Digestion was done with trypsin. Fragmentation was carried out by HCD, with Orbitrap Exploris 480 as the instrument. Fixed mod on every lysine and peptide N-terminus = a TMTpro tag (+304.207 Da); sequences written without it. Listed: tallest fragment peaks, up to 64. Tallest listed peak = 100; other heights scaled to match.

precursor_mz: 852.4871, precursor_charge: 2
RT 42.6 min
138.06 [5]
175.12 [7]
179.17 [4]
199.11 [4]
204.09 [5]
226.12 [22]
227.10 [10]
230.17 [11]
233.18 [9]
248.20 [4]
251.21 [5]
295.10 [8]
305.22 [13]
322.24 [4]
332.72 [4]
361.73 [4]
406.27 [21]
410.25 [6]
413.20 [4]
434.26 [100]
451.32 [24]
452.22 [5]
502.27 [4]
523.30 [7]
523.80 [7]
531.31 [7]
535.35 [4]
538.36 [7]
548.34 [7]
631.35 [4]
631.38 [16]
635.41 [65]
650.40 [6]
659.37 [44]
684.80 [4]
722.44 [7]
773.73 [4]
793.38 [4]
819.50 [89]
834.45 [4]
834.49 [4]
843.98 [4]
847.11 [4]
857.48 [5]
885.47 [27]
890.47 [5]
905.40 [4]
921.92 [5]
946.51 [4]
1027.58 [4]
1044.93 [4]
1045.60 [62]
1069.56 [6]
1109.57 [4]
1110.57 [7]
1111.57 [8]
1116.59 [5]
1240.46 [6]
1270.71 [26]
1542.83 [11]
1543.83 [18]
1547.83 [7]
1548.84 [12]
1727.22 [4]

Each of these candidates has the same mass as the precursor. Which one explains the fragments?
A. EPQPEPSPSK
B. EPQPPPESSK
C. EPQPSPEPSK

A fits best.

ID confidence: 99%
Explained peaks:
  199.11 internal PE-CO
  226.12 internal PQ
  227.10 internal PE
  305.22 whole tag
  406.27 a1
  410.25 y5++
  434.26 b1
  451.32 y1
  452.22 internal PQPE
  523.30 y7++
  523.80 y7++ 13C
  531.31 b2
  538.36 y2
  631.38 a3
  635.41 y3
  659.37 b3
  722.44 y4
  819.50 y5
  843.98 precursor-NH3++
  857.48 a5
  885.47 b5
  1027.58 y7-H2O
  1045.60 y7
  1069.56 b7
  1270.71 y9